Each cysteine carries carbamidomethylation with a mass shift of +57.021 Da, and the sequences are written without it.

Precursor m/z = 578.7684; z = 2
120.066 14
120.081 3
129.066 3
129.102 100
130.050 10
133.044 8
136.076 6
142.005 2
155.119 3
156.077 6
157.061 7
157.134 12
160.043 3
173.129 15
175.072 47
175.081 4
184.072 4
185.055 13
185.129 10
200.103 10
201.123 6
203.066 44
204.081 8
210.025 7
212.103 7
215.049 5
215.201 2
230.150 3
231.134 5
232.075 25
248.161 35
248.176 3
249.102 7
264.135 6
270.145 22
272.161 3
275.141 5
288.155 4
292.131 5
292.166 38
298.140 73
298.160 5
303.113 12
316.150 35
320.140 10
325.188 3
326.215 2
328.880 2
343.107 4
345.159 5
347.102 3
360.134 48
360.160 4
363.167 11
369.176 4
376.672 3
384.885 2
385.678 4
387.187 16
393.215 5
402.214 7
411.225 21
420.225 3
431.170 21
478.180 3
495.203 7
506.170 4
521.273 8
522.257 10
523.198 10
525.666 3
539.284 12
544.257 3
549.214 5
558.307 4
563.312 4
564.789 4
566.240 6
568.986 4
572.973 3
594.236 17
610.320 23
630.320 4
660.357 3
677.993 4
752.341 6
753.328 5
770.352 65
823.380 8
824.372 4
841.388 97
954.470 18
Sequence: DSLACAQYKT
Match confidence: 99%
Modifications: only the fixed ones | Monoisotopic mass: 1155.5230 Da | Intensity explained: 72% | Backbone bonds with an ion: 8 of 9 | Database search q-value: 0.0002 | Protein: Longitudinals lacking protein, isoforms F/I/K/T-like isoform X4 (LOC113498135, A0A7E5VZX1) | Organism: Trichoplusia ni | Order not shown by the fragments: D1-S2
Peak identities: y1 (120.066), C(cam) immonium (133.044), Y immonium (136.076), int(LA-CO) (157.134), int(SL-CO) (173.129), a2 (175.072), b2-H2O (185.055), int(LA) (185.129), int(AQ) (200.103), int(SL) (201.123), b2 (203.066), int(AC-CO) (204.081), y2-H2O (230.150), y2-NH3 (231.134), int(AC) (232.075), y2 (248.161), int(QY-CO) (264.135), int(SLA) (272.161), a3 (288.155), int(QY) (292.131), int(YK) (292.166), b3-H2O (298.140), int(ACA) (303.113), b3 (316.150), int(LAC) (345.159), int(CAQ) (360.134), int(AQY) (363.167), b4-H2O (369.176), y6-H2O++ (376.672), y6++ (385.678), b4 (387.187), y3-H2O (393.215), y3 (411.225), int(QYK) (420.225), int(ACAQ) (431.170), y4-H2O (521.273), y4-NH3 (522.257), int(CAQY) (523.198), y4 (539.284), y5 (610.320), y6-H2O (752.341), y6-NH3 (753.328), y6 (770.352), y7-H2O (823.380), y7 (841.388), y8 (954.470)

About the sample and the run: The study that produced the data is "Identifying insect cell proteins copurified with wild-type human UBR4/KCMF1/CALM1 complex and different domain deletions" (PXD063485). Biological source: Trichoplusia ni. Experimental condition: strain: High Five cells; material: purified recombinant human UBR4/KCMF1/CALM1 complex with copurified insect proteins; extract: HisTrap affinity and size-exclusion purification. The protease used was Asp-N. The mass spectrometer used was Orbitrap Exploris 480, with HCD as the fragmentation method.